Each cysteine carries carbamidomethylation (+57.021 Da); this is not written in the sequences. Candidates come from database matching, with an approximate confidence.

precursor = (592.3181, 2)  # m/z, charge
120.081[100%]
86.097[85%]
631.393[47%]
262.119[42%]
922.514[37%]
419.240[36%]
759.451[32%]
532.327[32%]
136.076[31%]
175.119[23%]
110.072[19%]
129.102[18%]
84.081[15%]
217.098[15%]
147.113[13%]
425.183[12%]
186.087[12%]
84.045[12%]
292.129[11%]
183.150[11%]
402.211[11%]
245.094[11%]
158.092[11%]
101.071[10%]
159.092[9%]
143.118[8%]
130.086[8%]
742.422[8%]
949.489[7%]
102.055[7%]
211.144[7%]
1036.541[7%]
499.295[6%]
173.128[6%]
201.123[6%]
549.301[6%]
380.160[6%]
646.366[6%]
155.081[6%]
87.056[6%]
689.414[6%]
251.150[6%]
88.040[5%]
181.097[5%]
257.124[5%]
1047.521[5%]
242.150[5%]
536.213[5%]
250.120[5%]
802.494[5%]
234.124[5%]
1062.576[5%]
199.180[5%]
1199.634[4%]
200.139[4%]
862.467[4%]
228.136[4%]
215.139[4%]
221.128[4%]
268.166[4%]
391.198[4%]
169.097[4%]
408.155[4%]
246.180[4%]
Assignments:
* 175.119 = y1
* 419.240 = y3
* 532.327 = y4
* 631.393 = y5
* 759.451 = y6
* 922.514 = y7
* 262.119 = b2
* 425.183 = b3
* 158.092 = y1-NH3
* 402.211 = y3-NH3
* 742.422 = y6-NH3
* 245.094 = b2-NH3
* 408.155 = b3-NH3
* 536.213 = b4-NH3
* 234.124 = a2
* 183.150 = int LP-CO
* 200.139 = int QV-CO
* 211.144 = int LP
* 228.136 = int QV
* 292.129 = int YQ
* 391.198 = int YQV
* 84.045 = immonium Q-NH3
* 86.097 = immonium L/I
* 87.056 = immonium N
* 101.071 = immonium Q
* 120.081 = immonium F
* 136.076 = immonium Y
Proposed sequence: FNYQVLPFR [near certain]
PTMs: none
Formula: C58H82N14O13
Calculated mass: 1182.6186 Da
Share of listed intensity explained: 69%
Cleavages seen: 6 of 8
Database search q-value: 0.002
Protein: Kelch-like protein 26 (KLHL26, Q53HC5)
Protein's organism: Homo sapiens
Neutral mass: 1182.622 Da

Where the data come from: Species sampled: Homo sapiens. Recorded for this sample: material: cells; extract: anti-Flag immunoprecipitation. The sample was digested using trypsin. Mass spectrometer: Q Exactive HF. Fragmentation method: HCD.